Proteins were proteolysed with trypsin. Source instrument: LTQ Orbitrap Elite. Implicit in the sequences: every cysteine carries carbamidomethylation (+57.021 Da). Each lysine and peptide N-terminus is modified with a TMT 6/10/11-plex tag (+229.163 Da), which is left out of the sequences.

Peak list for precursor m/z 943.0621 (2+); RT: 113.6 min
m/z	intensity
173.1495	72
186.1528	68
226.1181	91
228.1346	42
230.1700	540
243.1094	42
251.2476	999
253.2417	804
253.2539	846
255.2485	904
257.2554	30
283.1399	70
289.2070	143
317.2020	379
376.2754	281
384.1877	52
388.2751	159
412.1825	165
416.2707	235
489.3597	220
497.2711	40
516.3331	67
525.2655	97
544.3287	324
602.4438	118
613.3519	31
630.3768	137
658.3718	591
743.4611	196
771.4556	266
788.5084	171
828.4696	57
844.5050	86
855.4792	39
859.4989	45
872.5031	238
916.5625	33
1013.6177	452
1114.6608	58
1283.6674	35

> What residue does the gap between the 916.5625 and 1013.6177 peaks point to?
With a residue mass of 97.0528, proline (P) matches the gap of 97.0552.

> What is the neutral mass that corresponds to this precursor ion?
Multiplying (m/z − 1.00728) by 2 gives a neutral mass of 1884.110 Da.

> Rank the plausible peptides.
SVQNLTPQGEIIK
Confidence: firm, 99%

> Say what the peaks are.
| m/z | ion |
|---|---|
| 376.2754 | y1 |
| 489.3597 | y2 |
| 602.4438 | y3 |
| 788.5084 | y5 |
| 916.5625 | y6 |
| 1013.6177 | y7 |
| 1114.6608 | y8 |
| 317.2020 | b1 |
| 416.2707 | b2 |
| 544.3287 | b3 |
| 658.3718 | b4 |
| 771.4556 | b5 |
| 872.5031 | b6 |
| 1283.6674 | b10 |
| 855.4792 | b6-NH3 |
| 289.2070 | a1 |
| 388.2751 | a2 |
| 516.3331 | a3 |
| 630.3768 | a4 |
| 743.4611 | a5 |
| 844.5050 | a6 |
| 226.1181 | int. PQ |
| 228.1346 | int. VQ |
| 243.1094 | int. QN |
| 283.1399 | int. PQG |
| 384.1877 | int. TPQG |
| 412.1825 | int. PQGE |
| 525.2655 | int. PQGEI |
| 230.1700 | whole tag |

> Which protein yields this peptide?
Vitellogenin receptor (MGAL_10B056992, A0A8B6FRG8), residues 870 to 882.

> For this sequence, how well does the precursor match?
theoretical_mz=943.0616; error=+0.6 ppm.

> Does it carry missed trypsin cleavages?
Count: 0.